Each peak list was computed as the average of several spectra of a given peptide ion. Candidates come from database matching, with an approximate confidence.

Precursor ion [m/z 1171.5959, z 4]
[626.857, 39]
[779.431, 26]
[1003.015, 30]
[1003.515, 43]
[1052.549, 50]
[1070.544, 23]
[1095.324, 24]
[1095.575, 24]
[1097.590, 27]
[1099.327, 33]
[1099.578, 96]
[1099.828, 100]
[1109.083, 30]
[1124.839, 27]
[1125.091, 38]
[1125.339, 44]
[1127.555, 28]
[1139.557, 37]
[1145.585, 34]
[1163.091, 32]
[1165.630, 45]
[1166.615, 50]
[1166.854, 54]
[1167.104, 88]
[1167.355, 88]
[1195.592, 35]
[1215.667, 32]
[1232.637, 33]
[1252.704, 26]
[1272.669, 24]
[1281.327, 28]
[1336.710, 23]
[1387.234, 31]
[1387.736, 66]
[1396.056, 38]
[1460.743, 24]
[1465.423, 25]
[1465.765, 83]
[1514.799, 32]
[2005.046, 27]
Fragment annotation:
* 626.857 = y11++
* 779.431 = y7+
* 1003.015 = y17++
* 1003.515 = y17++ iso1
* 1052.549 = y18++
* 1097.590 = y29+++
* 1099.828 = y39++++
* 1109.083 = y19++
* 1125.091 = y40++++
* 1125.339 = y40++++ iso1
* 1165.630 = y20++
* 1167.104 = p-H2O++++
* 1167.355 = p-NH3++++
* 1252.704 = y11+
* 1272.669 = y22++
* 1281.327 = y34+++
* 1336.710 = y23++
* 1387.234 = y24++
* 1387.736 = y24++ iso1
* 1396.056 = y37+++
* 1514.799 = y13+
* 2005.046 = y17+
Top candidate: N(+0.98)ATPITN(+0.98)KFTN(+0.98)TSGFANKTQDVLLVAQYQFDFGLRPSIAYTK (prob. 0.25); alternatively N(+0.98)ATPITNKFTN(+0.98)TSGFAN(+0.98)KTQDVLLVAQYQFDFGLRPSIAYTK (prob. 0.20); alternatively N(+0.98)ATPITN(+0.98)KFTNTSGFAN(+0.98)KTQDVLLVAQYQFDFGLRPSIAYTK (prob. 0.20); alternatively NATPITN(+0.98)KFTN(+0.98)TSGFAN(+0.98)KTQDVLLVAQYQFDFGLRPSIAYTK (prob. 0.20)
Protein: Outer membrane porin F (ompF, P02931) | Position in protein: 258-299

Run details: Species of origin: Escherichia coli. Fragmentation technique: HCD.